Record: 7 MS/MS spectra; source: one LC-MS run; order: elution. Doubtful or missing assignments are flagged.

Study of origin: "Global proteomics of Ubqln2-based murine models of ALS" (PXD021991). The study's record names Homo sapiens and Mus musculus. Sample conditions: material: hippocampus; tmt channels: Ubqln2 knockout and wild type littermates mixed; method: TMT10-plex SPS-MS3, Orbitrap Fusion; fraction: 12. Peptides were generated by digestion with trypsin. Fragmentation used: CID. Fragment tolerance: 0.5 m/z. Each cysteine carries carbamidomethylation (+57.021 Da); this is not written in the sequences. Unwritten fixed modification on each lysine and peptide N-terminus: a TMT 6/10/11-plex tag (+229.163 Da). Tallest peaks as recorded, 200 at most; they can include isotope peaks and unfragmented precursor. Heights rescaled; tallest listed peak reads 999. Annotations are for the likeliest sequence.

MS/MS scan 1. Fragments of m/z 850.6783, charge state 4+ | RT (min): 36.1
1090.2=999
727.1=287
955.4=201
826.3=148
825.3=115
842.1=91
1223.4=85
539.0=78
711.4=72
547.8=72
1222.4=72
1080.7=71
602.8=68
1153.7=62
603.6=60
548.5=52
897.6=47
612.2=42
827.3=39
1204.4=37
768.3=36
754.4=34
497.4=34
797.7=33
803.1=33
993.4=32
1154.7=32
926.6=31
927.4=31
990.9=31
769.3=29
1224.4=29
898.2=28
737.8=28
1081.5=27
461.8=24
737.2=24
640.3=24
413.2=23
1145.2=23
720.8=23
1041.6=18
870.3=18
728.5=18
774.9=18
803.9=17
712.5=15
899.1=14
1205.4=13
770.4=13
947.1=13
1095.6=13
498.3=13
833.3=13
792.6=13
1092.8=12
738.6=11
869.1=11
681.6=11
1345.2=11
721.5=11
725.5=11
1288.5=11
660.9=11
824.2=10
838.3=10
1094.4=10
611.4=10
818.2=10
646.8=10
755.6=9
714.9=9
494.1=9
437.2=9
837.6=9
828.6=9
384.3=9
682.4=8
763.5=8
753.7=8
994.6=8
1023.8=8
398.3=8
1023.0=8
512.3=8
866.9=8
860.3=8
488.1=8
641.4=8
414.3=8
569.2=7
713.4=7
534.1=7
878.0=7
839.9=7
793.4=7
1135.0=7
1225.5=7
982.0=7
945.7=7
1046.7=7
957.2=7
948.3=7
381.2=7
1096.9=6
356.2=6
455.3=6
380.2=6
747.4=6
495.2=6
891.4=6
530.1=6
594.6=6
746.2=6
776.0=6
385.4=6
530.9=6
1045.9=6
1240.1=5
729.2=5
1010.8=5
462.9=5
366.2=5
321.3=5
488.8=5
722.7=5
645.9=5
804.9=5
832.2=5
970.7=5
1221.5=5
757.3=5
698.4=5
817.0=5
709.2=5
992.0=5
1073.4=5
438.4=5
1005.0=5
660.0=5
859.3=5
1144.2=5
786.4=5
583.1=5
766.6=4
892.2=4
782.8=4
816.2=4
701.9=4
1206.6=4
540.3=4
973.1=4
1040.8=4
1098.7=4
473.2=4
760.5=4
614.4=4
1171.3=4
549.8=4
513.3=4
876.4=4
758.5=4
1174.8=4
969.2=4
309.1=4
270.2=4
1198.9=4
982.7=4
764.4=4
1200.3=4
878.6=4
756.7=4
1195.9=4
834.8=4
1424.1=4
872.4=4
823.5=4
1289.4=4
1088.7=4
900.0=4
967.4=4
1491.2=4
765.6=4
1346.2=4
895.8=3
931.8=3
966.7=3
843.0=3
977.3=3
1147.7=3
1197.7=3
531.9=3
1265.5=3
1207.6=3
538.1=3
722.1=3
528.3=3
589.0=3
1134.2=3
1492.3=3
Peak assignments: {"602.8": "y10++", "826.3": "y16++", "926.6": "y19++ +GGS", "955.4": "y20++ +G", "727.1": "y23+++ +PTA", "1153.7": "y24++ +Q", "640.3": "b5", "711.4": "b6 +A", "768.3": "b7 +G", "825.3": "b8 +G", "993.4": "b10 +PA", "1222.4": "b12 +TQ", "1090.2": "b25-NH3++", "641.4": "b5 isotope", "712.5": "b6 isotope", "994.6": "b10 isotope"}
Ranked matches:
* AGPNAAGGPATQPTAGGGSGSGSASGSASSGERPK - secure
Observed mass: 3398.684 Da

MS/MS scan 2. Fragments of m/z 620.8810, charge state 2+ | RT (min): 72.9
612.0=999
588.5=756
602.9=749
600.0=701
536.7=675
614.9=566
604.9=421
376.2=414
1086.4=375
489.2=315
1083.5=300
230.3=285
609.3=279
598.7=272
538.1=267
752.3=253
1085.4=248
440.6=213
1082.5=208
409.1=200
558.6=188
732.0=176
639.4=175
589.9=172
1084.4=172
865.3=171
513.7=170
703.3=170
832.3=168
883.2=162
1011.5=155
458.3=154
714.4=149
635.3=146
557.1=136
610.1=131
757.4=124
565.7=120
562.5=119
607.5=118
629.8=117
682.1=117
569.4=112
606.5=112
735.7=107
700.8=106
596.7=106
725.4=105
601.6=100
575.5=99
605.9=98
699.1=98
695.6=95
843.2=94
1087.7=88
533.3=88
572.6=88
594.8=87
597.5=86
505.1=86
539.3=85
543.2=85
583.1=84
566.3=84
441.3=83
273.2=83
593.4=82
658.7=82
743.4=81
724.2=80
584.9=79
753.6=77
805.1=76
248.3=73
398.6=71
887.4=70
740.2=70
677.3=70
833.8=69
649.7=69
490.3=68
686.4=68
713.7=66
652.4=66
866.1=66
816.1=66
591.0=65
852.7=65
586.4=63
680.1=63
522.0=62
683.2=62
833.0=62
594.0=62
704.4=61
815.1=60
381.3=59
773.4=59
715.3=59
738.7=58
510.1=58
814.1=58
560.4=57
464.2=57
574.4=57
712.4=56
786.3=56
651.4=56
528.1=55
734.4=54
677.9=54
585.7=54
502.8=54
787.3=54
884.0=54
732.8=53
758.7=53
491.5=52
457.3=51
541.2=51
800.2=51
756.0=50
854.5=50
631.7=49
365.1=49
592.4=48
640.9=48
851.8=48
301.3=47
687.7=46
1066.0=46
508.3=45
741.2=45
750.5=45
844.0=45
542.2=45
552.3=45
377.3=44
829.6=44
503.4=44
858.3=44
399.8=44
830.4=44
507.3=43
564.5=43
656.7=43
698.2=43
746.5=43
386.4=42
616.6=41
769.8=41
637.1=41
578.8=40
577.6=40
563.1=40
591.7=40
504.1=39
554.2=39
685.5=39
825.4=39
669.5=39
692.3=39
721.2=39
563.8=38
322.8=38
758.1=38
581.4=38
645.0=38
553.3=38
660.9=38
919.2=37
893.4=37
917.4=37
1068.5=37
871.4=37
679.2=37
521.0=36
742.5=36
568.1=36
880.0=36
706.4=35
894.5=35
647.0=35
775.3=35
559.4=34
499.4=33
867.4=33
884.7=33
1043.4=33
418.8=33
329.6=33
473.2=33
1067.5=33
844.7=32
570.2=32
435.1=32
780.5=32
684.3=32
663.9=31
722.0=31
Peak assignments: {"376.2": "y1 +K", "301.3": "b1 +A", "473.2": "b3 +GD", "273.2": "a1", "612.0": "p-H2O++", "377.3": "y1 isotope"}
Ranked matches:
* AGDRVHK - favoured
Observed mass: 1239.747 Da

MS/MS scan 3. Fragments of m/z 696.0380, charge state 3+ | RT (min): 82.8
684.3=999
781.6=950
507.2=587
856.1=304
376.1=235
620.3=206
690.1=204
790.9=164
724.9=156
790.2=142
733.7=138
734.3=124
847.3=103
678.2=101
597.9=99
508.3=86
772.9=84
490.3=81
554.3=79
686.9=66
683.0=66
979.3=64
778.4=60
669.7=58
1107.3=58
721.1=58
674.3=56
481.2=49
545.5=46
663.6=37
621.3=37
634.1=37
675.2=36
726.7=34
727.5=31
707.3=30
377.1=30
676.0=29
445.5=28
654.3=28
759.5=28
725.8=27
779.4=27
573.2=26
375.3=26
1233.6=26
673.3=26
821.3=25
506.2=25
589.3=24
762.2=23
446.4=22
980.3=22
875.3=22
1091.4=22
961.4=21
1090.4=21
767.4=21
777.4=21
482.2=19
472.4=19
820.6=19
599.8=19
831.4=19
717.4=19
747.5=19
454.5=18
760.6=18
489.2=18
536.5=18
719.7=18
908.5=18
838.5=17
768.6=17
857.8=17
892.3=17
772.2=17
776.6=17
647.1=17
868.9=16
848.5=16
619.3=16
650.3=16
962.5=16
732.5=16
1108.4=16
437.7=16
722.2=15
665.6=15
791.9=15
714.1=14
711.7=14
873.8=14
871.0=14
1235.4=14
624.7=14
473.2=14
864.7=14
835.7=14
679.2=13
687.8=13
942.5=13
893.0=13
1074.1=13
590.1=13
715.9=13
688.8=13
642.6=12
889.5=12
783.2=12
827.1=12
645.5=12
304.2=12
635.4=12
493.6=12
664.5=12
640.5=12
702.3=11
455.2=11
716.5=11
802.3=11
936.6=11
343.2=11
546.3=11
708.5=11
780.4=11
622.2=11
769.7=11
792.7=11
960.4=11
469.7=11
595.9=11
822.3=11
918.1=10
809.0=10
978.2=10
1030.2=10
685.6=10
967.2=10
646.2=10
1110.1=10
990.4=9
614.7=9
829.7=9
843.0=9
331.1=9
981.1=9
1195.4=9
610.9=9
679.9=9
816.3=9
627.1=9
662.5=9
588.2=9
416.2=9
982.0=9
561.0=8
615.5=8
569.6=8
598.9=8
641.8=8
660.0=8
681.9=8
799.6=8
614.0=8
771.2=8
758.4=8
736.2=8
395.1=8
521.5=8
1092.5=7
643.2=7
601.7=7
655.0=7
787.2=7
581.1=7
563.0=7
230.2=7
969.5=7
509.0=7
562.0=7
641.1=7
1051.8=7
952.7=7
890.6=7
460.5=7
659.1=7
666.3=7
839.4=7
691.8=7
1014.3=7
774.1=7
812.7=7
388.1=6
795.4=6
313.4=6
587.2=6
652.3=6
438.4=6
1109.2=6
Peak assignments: {"376.1": "y1 +K", "507.2": "y2 +M", "778.4": "y5 +GTL", "707.3": "b4", "821.3": "b5 +N", "597.9": "b9++", "856.1": "b14++", "490.3": "y7++ or b7++", "620.3": "y3 or b3", "724.9": "b12-H2O++ or y12-H2O++", "733.7": "y12++ or b12++", "781.6": "b13-H2O++ or y13-H2O++", "790.2": "b13++ or y13++", "847.3": "b14-H2O++ or b14-NH3++", "377.1": "y1 isotope", "508.3": "y2 isotope", "779.4": "y5 isotope", "822.3": "b5 isotope"}
Ranked matches:
* NYISNSAQSNGTLMK - secure
Observed mass: 2085.092 Da

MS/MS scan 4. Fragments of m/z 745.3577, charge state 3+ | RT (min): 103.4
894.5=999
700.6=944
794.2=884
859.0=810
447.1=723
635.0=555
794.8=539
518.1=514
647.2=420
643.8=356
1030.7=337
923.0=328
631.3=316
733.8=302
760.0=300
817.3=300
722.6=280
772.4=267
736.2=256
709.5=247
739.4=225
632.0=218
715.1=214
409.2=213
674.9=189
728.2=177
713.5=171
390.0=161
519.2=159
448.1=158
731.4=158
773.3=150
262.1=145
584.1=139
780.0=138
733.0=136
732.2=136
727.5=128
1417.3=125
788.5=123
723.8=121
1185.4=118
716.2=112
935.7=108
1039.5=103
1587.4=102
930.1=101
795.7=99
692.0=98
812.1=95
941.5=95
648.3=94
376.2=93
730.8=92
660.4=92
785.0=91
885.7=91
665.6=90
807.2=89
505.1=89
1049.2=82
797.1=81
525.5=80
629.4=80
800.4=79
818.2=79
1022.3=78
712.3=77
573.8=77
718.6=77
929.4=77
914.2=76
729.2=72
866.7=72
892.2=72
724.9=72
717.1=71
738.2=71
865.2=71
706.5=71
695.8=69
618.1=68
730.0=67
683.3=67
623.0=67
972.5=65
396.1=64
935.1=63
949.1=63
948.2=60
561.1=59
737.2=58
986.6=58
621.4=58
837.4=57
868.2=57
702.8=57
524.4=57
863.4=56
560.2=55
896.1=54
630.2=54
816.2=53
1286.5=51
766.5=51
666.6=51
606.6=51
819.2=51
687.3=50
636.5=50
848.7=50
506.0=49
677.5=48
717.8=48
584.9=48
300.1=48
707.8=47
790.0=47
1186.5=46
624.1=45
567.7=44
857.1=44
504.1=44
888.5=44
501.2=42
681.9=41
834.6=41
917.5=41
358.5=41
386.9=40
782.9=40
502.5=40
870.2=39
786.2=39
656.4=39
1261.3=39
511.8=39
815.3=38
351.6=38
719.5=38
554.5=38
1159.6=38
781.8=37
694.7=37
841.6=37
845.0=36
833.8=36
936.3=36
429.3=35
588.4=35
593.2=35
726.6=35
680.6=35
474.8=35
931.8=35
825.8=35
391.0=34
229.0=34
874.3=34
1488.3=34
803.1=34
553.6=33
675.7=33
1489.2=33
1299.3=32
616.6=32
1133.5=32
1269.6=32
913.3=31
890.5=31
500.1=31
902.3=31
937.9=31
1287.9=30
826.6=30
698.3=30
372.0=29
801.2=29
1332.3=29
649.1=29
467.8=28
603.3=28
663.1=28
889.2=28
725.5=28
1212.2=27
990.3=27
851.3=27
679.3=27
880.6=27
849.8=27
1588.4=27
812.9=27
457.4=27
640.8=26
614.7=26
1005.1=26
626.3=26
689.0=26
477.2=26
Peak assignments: {"262.1": "y2 +SR", "390.0": "y3 +Q", "447.1": "y4 +G", "518.1": "y5 +A", "647.2": "y6 +E", "817.3": "y8 +AV", "409.2": "y8++", "1049.2": "y10 +TM", "621.4": "b3 +YLD", "1185.4": "b8", "1286.5": "b9 +T", "643.8": "b9++", "709.5": "b10++ +M", "794.2": "b12++ +AV", "859.0": "b13++ +E", "894.5": "b14++ +A", "923.0": "b15++ +G", "1030.7": "b17++ +QS", "728.2": "y7-H2O", "635.0": "b9-H2O++", "700.6": "b10-H2O++", "807.2": "b5 or y15++", "739.4": "p-H2O+++", "391.0": "y3 isotope", "448.1": "y4 isotope", "519.2": "y5 isotope", "648.3": "y6 isotope", "818.2": "y8 isotope", "1186.5": "b8 isotope"}
Ranked matches:
* YLDADQSYTMAVEAGQSR - secure
Observed mass: 2233.051 Da

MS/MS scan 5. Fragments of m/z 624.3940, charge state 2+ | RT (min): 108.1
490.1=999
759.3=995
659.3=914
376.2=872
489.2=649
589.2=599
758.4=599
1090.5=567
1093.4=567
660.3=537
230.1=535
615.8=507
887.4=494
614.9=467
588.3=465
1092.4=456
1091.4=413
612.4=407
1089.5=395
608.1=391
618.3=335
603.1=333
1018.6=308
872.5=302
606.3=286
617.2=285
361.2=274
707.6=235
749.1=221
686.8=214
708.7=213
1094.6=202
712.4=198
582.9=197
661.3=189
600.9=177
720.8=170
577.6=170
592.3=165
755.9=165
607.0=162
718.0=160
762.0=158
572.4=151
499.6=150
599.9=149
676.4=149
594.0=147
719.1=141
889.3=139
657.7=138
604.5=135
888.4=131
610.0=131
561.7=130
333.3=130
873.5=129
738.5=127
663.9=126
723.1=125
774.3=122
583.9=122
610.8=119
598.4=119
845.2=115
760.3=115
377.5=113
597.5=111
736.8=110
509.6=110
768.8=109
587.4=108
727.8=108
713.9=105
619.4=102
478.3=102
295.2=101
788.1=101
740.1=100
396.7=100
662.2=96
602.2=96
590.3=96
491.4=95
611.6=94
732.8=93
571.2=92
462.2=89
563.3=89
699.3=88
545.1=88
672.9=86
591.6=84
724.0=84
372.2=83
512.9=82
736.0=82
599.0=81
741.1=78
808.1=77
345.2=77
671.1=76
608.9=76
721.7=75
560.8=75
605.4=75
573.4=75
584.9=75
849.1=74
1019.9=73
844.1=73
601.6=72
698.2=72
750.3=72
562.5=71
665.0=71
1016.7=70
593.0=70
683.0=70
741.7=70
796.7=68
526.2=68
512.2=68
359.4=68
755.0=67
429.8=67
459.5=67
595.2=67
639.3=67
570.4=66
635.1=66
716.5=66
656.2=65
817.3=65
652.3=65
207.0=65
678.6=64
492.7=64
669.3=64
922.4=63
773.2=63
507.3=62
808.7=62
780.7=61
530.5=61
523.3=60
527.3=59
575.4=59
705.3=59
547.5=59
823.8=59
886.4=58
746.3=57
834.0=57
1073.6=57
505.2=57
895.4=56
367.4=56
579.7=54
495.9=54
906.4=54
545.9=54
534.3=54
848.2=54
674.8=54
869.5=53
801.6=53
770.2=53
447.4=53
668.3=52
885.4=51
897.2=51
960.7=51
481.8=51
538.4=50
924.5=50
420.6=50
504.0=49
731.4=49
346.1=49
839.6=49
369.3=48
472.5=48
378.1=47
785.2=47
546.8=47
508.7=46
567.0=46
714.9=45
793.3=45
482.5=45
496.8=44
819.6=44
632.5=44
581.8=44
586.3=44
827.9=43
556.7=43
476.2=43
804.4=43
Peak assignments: {"376.2": "y1 +K", "489.2": "y2 +L", "588.3": "y3 +V", "659.3": "y4 +A", "758.4": "y5 +V", "887.4": "y6 +E", "490.1": "b2 +ME", "589.2": "b3 +V", "759.3": "b5 +AV", "872.5": "b6 +L", "571.2": "b3-H2O", "462.2": "a2", "614.9": "p-H2O++", "590.3": "b3 isotope", "760.3": "b5 isotope", "873.5": "b6 isotope", "888.4": "y6 isotope"}
Ranked matches:
* MEVAVLK - secure
Observed mass: 1246.773 Da

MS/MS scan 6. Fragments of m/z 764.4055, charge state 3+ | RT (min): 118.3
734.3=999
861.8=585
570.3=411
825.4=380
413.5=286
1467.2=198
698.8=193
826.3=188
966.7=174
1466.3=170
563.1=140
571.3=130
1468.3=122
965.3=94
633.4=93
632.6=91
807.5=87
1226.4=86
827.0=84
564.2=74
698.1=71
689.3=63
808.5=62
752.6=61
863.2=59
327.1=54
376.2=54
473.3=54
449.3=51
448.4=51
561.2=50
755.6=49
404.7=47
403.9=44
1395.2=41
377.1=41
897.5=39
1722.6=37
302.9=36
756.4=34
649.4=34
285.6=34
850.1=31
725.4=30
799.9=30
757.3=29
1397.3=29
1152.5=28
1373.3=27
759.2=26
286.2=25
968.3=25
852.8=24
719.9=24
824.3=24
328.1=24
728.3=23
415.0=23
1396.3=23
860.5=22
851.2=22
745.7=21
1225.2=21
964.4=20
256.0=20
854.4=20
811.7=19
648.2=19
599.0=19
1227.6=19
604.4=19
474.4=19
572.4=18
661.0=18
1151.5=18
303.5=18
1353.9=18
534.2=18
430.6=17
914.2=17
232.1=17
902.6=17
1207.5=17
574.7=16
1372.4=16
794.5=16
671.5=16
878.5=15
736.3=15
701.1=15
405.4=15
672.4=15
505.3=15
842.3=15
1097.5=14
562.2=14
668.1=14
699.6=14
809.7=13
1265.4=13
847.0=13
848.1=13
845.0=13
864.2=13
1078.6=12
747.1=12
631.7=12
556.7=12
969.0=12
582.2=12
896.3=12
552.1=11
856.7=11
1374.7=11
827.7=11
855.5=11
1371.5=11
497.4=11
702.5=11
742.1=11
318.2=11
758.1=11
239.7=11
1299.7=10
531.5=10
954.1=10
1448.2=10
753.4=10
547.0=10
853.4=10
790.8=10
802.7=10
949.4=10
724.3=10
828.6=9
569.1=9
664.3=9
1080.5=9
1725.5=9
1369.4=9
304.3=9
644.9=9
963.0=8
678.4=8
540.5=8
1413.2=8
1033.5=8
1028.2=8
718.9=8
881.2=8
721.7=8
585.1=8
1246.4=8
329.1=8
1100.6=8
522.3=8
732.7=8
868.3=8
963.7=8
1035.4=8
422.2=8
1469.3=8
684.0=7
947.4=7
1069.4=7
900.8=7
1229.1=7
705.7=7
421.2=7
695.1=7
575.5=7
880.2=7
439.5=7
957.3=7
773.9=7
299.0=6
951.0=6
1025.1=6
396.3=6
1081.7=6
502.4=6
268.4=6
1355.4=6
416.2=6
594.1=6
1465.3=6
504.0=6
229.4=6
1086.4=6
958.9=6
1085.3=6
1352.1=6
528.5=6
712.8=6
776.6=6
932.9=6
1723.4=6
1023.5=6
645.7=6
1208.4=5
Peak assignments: {"376.2": "y1 +K", "473.3": "y2 +P", "570.3": "y3 +P", "285.6": "y3++", "728.3": "y5 +GT", "825.4": "y6 +P", "413.5": "y6++", "632.6": "b9++", "698.8": "b10++ +M", "734.3": "b11++ +A", "861.8": "b14++ +PGT", "807.5": "y6-H2O", "689.3": "b10-H2O++", "474.4": "y2 isotope", "571.3": "y3 isotope", "826.3": "y6 isotope"}
Ranked matches:
* SQEYLLDEGMAPGTPPK - secure
Observed mass: 2290.195 Da

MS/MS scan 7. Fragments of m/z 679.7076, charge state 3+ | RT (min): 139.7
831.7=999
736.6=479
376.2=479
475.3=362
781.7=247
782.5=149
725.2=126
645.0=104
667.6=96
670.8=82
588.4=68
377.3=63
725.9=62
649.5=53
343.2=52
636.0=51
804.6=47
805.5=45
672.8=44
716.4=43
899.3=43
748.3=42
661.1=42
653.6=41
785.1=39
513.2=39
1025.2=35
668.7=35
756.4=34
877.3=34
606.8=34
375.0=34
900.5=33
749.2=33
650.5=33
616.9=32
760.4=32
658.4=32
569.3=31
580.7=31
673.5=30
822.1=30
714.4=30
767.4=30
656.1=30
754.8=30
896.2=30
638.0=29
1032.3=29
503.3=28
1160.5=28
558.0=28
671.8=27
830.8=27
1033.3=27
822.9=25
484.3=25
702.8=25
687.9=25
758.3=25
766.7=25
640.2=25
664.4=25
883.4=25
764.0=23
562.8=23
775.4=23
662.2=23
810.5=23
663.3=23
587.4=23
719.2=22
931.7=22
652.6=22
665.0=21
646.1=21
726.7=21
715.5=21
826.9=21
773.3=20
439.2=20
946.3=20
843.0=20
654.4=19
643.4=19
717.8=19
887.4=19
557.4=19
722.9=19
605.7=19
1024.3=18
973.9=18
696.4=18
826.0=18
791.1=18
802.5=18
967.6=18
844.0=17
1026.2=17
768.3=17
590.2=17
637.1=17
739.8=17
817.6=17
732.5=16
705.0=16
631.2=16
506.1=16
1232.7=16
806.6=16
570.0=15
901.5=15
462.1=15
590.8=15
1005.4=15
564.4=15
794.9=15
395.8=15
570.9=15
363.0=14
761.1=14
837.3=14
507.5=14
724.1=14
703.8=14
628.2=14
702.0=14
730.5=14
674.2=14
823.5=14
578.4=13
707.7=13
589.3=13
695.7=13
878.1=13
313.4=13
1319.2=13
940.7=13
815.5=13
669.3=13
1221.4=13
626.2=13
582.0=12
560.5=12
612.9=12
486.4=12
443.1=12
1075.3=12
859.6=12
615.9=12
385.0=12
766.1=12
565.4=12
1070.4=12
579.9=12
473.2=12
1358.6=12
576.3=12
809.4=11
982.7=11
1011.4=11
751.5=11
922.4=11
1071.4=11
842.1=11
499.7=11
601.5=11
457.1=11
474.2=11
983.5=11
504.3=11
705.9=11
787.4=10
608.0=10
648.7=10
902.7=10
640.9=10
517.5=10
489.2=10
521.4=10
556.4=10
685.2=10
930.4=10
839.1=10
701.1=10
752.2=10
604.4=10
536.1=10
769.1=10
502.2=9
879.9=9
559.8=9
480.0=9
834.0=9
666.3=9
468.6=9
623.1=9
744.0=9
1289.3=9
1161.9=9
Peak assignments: {"376.2": "y1 +K", "475.3": "y2 +V", "588.4": "y3 +L", "503.3": "y6++ +QEC", "343.2": "b1 +L", "587.4": "b3 +PF", "1160.5": "b8", "580.7": "b8++", "645.0": "b9++ +E", "725.2": "b10++ +C", "781.7": "b11++ +L", "831.7": "b12++ +V", "377.3": "y1 isotope", "589.3": "y3 isotope"}
Ranked matches:
* LPFTNTEQECLVK - secure
Observed mass: 2036.101 Da